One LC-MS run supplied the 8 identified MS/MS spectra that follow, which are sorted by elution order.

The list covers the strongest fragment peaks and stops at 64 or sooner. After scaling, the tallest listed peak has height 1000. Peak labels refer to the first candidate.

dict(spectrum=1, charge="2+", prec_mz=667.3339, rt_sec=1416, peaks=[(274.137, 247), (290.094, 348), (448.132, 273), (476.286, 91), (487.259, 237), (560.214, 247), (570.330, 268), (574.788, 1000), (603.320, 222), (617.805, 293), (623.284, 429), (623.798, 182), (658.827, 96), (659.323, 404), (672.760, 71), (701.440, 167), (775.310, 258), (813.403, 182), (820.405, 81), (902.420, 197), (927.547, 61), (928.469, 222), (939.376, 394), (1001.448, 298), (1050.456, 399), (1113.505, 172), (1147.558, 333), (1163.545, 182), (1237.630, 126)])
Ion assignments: y10+ (1147.558); y11++ (617.805); y5-H2O+ (570.330); b3+ (274.137); y8-NH3+ (928.469); b8+ (902.420); b10-NH3+ (1113.505); y6+ (701.440); prec-NH3++ (658.827)
Interpretation: VSSDDEIRIDGK (high, 90%)

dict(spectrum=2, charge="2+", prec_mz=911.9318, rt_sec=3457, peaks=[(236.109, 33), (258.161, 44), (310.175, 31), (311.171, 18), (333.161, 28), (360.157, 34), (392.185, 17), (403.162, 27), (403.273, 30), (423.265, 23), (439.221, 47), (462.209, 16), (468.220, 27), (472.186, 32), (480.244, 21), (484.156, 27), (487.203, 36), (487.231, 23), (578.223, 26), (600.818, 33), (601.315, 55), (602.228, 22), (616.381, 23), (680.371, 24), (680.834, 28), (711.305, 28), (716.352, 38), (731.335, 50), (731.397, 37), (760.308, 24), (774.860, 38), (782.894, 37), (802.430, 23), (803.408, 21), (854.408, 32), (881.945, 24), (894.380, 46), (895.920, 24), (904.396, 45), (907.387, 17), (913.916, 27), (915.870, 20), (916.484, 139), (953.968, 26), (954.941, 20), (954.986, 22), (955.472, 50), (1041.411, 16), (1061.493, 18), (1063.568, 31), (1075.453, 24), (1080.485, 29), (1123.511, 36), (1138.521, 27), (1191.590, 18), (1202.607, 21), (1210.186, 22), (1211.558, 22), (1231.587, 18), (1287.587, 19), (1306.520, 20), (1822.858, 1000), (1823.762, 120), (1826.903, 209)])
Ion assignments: y10+ (916.484); y14++ (716.352); y7+ (731.397); y12++ (600.818); y11+ (1063.568); y13++ (680.834); b6+ (760.308); y8+ (802.430); y6+ (616.381); b3+ (392.185); b7+ (907.387)
Interpretation: LYDAC(cam)HFGGADLAIGSR (high, 90%)

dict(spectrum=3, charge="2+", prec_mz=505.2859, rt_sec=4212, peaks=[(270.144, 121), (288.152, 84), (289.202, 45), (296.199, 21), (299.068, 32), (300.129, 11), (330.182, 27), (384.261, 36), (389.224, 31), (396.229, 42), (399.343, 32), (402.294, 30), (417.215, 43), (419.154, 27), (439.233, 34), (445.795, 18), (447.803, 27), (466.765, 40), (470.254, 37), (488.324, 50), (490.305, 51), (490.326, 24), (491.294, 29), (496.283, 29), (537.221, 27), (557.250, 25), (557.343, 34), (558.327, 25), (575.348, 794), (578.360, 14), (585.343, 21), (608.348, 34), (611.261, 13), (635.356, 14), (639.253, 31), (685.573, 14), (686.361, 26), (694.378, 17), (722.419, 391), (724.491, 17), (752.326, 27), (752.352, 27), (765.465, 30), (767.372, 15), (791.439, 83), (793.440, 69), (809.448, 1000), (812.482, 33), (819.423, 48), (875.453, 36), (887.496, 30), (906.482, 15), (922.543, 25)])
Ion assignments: y7+ (809.448); y5+ (575.348); y6+ (722.419); b3-H2O+ (270.144); b3+ (288.152); y7-H2O+ (791.439); y4+ (488.324); b4-H2O+ (417.215); y7-H2O++ (396.229); y3-NH3+ (384.261); y5-H2O+ (557.343); prec-H2O++ (496.283); y8+ (922.543); y5-NH3+ (558.327)
Interpretation: SLSFSSLIR (very high, 99%)

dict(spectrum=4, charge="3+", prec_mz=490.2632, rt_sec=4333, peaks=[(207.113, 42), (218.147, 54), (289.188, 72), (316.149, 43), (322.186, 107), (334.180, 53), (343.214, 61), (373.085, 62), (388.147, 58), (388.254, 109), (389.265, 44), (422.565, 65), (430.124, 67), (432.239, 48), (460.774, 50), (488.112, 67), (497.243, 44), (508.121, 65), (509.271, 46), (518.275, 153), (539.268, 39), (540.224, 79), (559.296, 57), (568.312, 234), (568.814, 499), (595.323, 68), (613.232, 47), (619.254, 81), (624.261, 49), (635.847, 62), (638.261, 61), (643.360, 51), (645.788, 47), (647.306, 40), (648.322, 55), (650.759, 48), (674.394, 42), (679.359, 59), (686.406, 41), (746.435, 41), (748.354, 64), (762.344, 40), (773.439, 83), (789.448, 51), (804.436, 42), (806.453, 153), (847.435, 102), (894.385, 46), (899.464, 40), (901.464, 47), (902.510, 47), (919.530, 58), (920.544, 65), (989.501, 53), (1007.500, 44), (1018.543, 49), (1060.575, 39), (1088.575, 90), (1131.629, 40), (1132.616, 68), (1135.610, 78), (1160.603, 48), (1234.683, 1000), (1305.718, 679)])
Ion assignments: y11+ (1234.683); y12+ (1305.718); y10++ (568.312); internal-FRDV (518.275); y7+ (806.453); y4+ (388.254); y10+ (1135.610); y3+ (289.188); y8+ (919.530); y10-H2O++ (559.296); y2+ (218.147); b3+ (334.180); y8-NH3+ (902.510); y9-NH3++ (509.271); internal-VTD (316.149); a2+ (207.113)
Interpretation: YAVTDLFRDVAAK (very high, 99%)

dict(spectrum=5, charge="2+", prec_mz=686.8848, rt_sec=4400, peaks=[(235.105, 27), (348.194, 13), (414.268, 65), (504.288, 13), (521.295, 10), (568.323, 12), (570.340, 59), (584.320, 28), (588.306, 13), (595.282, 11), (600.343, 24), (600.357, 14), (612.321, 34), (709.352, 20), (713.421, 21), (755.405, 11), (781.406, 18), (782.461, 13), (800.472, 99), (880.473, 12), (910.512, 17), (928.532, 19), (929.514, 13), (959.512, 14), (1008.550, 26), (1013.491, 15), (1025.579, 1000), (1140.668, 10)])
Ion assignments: y9+ (1025.579); y7+ (800.472); y4+ (414.268); internal-PQSLW (612.321); b2+ (235.105); y9-NH3+ (1008.550); y6+ (713.421); y8+ (928.532); y8-H2O+ (910.512); y5+ (600.357); b8+ (959.512); b3+ (348.194); y9-H2O++ (504.288); y7-H2O+ (782.461); b7-H2O+ (755.405)
Interpretation: AYIPQSLWPAVK (very high, 99%)

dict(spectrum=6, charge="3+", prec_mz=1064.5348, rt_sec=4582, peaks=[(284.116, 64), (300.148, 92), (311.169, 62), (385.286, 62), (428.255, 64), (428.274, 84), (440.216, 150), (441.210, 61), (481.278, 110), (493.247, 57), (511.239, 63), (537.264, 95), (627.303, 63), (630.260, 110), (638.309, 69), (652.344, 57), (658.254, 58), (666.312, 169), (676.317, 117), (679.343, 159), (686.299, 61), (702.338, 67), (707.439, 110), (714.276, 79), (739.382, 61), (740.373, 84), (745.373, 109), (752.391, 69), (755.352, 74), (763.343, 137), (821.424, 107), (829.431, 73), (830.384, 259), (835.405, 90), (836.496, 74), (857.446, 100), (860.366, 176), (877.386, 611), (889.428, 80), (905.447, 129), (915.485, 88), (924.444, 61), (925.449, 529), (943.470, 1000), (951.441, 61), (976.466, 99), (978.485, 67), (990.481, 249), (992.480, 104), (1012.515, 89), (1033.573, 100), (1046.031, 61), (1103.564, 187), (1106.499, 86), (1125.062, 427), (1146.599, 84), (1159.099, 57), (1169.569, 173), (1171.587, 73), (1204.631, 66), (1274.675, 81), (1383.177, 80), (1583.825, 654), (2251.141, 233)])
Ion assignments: b8+ (943.470); y16+ (1583.825); y8+ (877.386); b8-H2O+ (925.449); y22++ (1125.062); b7+ (830.384); y9+ (990.481); y10+ (1103.564); y8-NH3+ (860.366); b10+ (1169.569); internal-PEPNVE (666.312); internal-EPNV (440.216); y7+ (763.343); y6+ (676.317); internal-PAAAAV (481.278); b6+ (702.338); b4+ (428.255)
Interpretation: TVINNC(cam)QIPEPNVEPAAAAVIINSDADLDK (high, 90%)

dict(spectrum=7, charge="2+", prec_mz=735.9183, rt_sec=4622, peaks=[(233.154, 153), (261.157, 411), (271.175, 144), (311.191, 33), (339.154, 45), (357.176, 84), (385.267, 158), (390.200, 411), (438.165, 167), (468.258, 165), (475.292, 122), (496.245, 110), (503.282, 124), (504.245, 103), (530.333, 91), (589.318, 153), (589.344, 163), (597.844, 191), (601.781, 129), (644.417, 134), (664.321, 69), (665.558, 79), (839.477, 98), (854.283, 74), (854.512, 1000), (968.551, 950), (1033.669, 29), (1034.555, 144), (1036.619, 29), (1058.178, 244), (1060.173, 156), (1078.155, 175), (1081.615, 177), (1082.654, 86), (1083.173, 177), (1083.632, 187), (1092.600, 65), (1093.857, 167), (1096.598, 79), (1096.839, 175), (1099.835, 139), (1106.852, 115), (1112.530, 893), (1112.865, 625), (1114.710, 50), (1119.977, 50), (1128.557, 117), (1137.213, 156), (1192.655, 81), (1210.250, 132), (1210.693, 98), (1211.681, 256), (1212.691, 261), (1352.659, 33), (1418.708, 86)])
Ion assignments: y7+ (854.512); y8+ (968.551); b2+ (261.157); b3+ (390.200); y9+ (1081.615); y2-NH3+ (271.175); b4+ (503.282); a4+ (475.292); y10+ (1210.693); y4+ (530.333); internal-EIN (357.176); y10-H2O+ (1192.655)
Interpretation: FLEINPNIELLR (high, 90%)

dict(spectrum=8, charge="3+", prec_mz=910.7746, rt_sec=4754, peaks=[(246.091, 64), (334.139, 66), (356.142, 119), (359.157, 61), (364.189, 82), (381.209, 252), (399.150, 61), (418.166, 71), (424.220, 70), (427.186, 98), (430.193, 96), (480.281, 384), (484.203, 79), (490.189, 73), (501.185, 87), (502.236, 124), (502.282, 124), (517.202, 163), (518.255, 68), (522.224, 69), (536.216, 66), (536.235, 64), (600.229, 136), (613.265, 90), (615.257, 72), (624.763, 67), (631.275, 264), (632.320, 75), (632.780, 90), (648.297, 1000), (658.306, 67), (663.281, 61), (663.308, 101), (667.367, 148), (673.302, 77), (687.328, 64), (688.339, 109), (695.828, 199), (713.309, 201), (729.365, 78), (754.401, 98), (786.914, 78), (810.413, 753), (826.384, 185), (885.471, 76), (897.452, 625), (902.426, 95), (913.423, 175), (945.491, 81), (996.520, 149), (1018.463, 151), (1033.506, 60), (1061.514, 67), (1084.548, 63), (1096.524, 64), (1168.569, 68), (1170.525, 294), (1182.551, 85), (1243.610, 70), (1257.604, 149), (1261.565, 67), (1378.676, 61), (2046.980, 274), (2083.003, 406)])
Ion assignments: b6+ (648.297); y7+ (810.413); y8+ (897.452); y20+ (2083.003); y4+ (480.281); b6-NH3+ (631.275); y3+ (381.209); b5-H2O+ (517.202); y9+ (996.520); y12+ (1257.604); internal-PADDNS (600.229); internal-DNSL (430.193); y3-NH3+ (364.189); b3+ (334.139); internal-PADD (399.150); y20-NH3++ (1033.506)
Interpretation: DAFSNLPADDNSLISSSVSGSWVFSK (high, 90%)

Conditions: Organism of origin: Flavobacterium johnsoniae. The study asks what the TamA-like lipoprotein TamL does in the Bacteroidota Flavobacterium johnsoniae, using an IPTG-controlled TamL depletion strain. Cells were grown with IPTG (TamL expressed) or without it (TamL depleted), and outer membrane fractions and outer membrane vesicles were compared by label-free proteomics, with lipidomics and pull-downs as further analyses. Digestion enzyme: trypsin. The peptides were measured on timsTOF Pro.